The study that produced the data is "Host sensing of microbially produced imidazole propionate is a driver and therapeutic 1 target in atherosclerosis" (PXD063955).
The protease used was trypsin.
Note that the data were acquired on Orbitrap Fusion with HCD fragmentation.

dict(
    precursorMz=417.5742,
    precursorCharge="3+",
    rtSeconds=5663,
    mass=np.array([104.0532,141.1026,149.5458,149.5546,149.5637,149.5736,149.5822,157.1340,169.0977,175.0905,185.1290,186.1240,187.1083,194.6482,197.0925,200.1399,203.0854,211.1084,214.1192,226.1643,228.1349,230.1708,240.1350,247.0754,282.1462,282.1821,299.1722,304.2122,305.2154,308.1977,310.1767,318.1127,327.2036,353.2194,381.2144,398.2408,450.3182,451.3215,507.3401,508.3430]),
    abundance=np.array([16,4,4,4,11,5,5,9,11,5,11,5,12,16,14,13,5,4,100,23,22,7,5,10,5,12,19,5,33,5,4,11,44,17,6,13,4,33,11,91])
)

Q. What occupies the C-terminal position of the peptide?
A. Residue: lysine (K).

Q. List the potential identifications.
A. VNLAMDVGK[TMTpro]
Confidence: 0.99

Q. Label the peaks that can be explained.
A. 104.0532 imm. M | 157.1340 internal LA-28 | 175.0905 internal AM-28 | 185.1290 internal LA | 186.1240 a2 | 197.0925 b2-17 | 200.1399 internal NL-28 | 203.0854 internal AM | 214.1192 b2 | 226.1643 y1(2+) | 228.1349 internal NL | 247.0754 internal MD | 299.1722 internal NLA | 304.2122 y3(2+) | 305.2154 tag ion | 310.1767 b3-17 | 318.1127 internal AMD | 327.2036 b3 | 381.2144 b4-17 | 398.2408 b4 | 451.3215 y1 | 508.3430 y2

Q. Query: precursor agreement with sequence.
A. Since the calculated m/z is 417.5748, the error works out to -1.4 ppm.

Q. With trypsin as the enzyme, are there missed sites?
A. The peptide contains none.

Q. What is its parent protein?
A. Pyruvate kinase PKM (Pkm, P52480), residues 490 to 498.